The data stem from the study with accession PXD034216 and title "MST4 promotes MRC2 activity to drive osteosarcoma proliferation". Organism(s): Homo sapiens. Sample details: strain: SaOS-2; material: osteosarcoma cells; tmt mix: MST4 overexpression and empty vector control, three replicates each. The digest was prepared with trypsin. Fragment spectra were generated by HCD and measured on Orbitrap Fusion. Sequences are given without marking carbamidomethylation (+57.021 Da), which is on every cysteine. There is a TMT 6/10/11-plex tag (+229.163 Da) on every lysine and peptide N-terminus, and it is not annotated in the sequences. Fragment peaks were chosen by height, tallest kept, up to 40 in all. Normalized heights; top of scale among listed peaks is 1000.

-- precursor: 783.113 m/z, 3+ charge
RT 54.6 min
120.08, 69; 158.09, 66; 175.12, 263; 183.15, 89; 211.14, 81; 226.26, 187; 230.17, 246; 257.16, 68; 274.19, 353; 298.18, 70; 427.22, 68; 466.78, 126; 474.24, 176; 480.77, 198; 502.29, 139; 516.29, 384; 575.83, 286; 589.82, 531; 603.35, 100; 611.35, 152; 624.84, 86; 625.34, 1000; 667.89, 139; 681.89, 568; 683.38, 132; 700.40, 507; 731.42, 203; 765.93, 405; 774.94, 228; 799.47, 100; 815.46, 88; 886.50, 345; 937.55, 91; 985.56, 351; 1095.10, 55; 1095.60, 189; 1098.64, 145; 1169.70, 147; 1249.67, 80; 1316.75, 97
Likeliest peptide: EDKEAFAIVSVPLSEVR - very high
Modified residues: only the fixed ones | Formula: C100[13C]8H177N23[15N]2O32 | Theoretical neutral mass: 2346.3201 Da | Intensity explained: 81% | Cleavages seen: 12 of 16
Marked peaks: imm. F (120.08), y1-NH3 (158.09), y1 (175.12), internal PL-CO (183.15), internal PL (211.14), tag ion (230.17), y2-NH3 (257.16), y2 (274.19), internal PLS (298.18), internal PLSE (427.22), b2 (474.24), b4++ (480.77), b5++ (516.29), b6++ (589.82), y5 (603.35), b7++ (625.34), b8++ (681.89), y6-NH3 (683.38), y6 (700.40), b9++ (731.42), b10-H2O++ (765.93), b10++ (774.94), y7 (799.47), b11-H2O++ (815.46), y8 (886.50), y15++ (937.55), y9 (985.56), b7 (1249.67), y12 (1316.75)